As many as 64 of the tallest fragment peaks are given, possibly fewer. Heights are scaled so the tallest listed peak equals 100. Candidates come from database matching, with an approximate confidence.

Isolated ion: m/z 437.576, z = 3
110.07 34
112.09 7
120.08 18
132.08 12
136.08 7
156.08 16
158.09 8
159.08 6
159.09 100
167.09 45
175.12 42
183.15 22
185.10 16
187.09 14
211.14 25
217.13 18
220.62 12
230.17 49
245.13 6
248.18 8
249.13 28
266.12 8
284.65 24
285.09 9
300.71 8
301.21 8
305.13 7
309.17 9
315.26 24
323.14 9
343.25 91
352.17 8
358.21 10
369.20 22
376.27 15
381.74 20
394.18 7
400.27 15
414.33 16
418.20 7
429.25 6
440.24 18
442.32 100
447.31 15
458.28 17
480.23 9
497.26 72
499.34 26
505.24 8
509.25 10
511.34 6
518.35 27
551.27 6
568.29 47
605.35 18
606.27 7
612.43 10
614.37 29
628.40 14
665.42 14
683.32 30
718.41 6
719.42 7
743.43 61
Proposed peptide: [TMT6plex]-LVWDAGAH[Carbamidomethyl]R
Probability correct: 90%
Modified residues: a TMT 6/10/11-plex tag on the N-terminus and carbamidomethylation on H8 | Elemental formula: C56[13C]4H92N17[15N]O15 | Calculated mass: 1309.7094 Da | Share of listed intensity explained: 63% | Measured neutral mass: 1309.706 Da
Fragment ions:
442.32: b2
159.09: immonium W
343.25: b1
497.26: y4
743.43: b4
230.17: intact tag
568.29: y5
175.12: y1
110.07: immonium H
683.32: y6
249.13: y4^2
315.26: a1
284.65: y5^2
369.20: y2
440.24: y3
414.33: a2
185.10: y2^2
628.40: b3
220.62: y3^2
323.14: int GAH[Carbamidomethyl]
480.23: y4-17
266.12: int AH[Carbamidomethyl]
158.09: y1-17
352.17: y2-17
394.18: int AGAH[Carbamidomethyl]
112.09: immonium R-17
551.27: y5-17

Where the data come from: The sample originates from Qipengyuania flava. The protease here was trypsin. Data were collected with HCD fragmentation on Q Exactive Plus.